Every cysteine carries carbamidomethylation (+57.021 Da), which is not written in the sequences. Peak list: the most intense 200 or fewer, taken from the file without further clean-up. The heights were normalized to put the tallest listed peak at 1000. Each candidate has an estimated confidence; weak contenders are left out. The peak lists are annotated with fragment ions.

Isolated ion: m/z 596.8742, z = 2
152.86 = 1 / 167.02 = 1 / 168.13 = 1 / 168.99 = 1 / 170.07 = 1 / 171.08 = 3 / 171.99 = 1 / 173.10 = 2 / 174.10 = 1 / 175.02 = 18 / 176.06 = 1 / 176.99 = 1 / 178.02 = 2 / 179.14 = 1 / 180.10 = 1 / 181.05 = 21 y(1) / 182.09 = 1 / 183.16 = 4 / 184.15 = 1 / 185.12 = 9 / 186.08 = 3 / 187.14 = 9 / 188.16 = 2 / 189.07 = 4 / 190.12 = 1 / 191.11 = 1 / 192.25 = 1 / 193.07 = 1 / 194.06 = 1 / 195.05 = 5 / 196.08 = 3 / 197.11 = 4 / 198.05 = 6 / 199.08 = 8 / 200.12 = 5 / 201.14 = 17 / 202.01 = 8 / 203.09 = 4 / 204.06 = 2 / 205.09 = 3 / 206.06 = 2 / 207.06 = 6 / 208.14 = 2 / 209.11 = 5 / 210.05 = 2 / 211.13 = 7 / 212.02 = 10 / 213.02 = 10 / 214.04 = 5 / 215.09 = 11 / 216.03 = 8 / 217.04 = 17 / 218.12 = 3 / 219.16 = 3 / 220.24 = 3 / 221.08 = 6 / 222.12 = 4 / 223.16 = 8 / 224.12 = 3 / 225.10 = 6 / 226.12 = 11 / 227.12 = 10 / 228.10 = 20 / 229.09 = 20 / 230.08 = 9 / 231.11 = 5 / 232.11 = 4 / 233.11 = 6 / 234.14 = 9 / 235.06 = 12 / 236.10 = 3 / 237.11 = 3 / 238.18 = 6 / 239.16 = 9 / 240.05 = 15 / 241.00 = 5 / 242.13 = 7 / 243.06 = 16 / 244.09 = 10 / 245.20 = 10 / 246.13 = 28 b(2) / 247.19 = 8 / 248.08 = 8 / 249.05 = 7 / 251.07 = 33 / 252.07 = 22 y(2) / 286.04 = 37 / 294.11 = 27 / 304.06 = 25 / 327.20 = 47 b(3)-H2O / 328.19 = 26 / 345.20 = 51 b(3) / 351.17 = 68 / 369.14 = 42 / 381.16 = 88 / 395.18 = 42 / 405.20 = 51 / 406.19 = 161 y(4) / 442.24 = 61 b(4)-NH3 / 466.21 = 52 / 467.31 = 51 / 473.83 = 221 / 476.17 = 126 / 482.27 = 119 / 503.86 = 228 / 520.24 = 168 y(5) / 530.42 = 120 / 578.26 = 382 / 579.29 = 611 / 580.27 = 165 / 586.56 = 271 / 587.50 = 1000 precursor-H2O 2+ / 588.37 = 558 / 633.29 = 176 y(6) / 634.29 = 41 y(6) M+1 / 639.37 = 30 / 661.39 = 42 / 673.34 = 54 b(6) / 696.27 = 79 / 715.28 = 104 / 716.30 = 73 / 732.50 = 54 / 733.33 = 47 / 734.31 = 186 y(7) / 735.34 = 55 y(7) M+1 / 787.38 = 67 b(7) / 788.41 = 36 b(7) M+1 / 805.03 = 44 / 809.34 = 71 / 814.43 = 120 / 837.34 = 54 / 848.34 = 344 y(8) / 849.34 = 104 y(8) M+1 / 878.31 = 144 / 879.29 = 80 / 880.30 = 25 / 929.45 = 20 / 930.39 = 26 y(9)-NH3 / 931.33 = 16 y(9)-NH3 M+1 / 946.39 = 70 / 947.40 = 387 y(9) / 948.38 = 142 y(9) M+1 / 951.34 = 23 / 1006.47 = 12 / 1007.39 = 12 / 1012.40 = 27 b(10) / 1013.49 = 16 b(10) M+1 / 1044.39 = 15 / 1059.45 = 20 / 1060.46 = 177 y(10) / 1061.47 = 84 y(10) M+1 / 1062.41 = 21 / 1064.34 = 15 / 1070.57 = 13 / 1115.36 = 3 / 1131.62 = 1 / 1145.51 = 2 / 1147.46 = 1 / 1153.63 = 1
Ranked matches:
1. K(+4)LVNTINPGAR(+6) (confidence 99%)
Mods: a SILAC label on K1 and a heavy SILAC label on R11
Elemental formula: C45[13C]6H87[2H]4N17O15
Monoisotopic mass: 1191.7333 Da
Error: +0.5 ppm
Bond coverage: 9 of 10
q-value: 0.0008
Observed mass: 1191.734 Da

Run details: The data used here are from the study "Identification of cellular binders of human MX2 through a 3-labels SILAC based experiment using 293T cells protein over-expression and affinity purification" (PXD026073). organism=Homo sapiens. Conditions of this sample: strain: 293T; material: cell lysate; extract: streptavidin affinity purification. Cleaved with trypsin. The instrument used was LTQ Orbitrap Velos. Fragment tolerance: 0.5 m/z.